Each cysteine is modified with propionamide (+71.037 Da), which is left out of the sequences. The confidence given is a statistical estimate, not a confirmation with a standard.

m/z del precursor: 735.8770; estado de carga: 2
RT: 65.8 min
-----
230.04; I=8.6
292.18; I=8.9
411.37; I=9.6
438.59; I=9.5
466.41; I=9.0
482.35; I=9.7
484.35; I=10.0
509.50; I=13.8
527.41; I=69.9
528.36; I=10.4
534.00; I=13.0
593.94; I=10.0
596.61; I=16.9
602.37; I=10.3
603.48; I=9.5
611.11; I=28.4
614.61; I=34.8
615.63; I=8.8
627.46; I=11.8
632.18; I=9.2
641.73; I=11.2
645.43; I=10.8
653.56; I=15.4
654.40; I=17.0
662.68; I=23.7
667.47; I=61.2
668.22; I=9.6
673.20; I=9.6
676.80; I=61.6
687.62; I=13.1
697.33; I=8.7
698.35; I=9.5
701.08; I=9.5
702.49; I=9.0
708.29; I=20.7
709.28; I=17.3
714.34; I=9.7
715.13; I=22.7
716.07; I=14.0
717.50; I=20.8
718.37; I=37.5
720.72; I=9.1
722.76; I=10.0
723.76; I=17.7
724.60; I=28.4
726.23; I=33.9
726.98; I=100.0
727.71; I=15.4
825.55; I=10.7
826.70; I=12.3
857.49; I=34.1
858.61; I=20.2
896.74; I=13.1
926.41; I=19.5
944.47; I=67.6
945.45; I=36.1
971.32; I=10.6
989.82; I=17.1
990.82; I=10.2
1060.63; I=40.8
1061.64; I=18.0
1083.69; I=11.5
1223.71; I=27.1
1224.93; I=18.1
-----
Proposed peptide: AKLTISPDYAYGAT
Confidence in the match: 99%
Other candidates: n/a
Mods: none; Elemental formula: C67H103N15O22; Calculated monoisotopic mass: 1469.7402 Da; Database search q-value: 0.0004; Observed mass: 1469.739 Da; Specificity: one end was not made by the enzyme; Residues the ladder does not order: A1-I5, P7-D8, G12-T14
Fragment assignments: 411.37 = y4 | 482.35 = y5 | 509.50 = b5-H2O | 527.41 = b5 | 528.36 = b5 M+1 | 614.61 = b6 | 615.63 = b6 M+1 | 645.43 = y6 | 726.98 = prec-H2O++ | 857.49 = y8 | 858.61 = y8 M+1 | 926.41 = y9-H2O | 944.47 = y9 | 945.45 = y9 M+1 | 1060.63 = b10 | 1061.64 = b10 M+1 | 1223.71 = b11

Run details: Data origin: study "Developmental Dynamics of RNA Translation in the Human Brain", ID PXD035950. The sample analysed here came from Homo sapiens. Sample details: material: neurons. The peptides result from digestion with trypsin. The spectra come from LTQ Orbitrap Velos, and fragmentation was by CID. Expect fragment mass errors of up to 0.5 m/z.